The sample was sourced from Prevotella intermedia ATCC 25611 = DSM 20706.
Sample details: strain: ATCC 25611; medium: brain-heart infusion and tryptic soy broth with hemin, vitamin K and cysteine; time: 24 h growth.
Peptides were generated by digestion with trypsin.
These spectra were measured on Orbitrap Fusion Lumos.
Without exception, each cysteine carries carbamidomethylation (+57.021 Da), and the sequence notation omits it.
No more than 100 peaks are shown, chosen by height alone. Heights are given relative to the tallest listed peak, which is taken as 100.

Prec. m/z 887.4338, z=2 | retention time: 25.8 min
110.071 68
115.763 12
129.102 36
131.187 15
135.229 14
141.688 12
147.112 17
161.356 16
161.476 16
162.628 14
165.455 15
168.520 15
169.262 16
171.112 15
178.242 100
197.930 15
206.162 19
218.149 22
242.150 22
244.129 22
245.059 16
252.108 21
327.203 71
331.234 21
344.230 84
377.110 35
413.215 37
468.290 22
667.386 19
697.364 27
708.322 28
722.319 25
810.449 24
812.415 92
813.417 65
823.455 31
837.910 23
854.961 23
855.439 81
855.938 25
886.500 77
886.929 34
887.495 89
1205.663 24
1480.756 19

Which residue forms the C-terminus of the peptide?
Lysine, K.

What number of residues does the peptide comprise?
15 residues.

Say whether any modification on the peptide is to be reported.
Yes. On the peptide: oxidation on M1 and oxidation on M6.

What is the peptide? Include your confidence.
M[Oxidation]NDKAM[Oxidation]QIIDNHLAK
Certainty: 99%

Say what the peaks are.
110.071 H immonium, 129.102 y1-H2O, 147.112 y1, 218.149 y2, 245.059 b2-NH3, 331.234 y3, 377.110 b3, 468.290 y4, 697.364 y6, 722.319 b12^2, 810.449 y7, 1205.663 y11-CH4SO